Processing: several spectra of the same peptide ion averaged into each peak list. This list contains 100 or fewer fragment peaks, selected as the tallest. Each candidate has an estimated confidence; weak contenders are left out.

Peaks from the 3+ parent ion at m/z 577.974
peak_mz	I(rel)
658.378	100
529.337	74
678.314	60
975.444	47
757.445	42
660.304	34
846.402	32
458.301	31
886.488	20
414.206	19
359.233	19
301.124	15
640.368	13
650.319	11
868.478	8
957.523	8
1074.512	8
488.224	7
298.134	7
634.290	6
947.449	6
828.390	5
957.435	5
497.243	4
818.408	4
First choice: YHLYTPAEVEAVIAR (0.99)
Modified residues: none
Formula: C80H122N20O23
Intensity explained: 98%
Cleavages seen: 10 of 14
Ion assignments:
- 359.23: y3+
- 458.30: y4+
- 529.34: y5+
- 658.38: y6+
- 757.45: y7+
- 886.49: y8+
- 957.52: y9+
- 301.12: b2+
- 414.21: b3+
- 678.31: b5+
- 846.40: b7+
- 975.44: b8+
- 488.22: b8++
- 1074.51: b9+
- 640.37: y6-H2O+
- 868.48: y8-H2O+
- 660.30: b5-H2O+
- 828.39: b7-H2O+
- 957.44: b8-H2O+
- 650.32: a5+
- 818.41: a7+
- 947.45: a8+
- 298.13: int. PAE

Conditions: Sample organism: Zea mays. Frag. method: CID.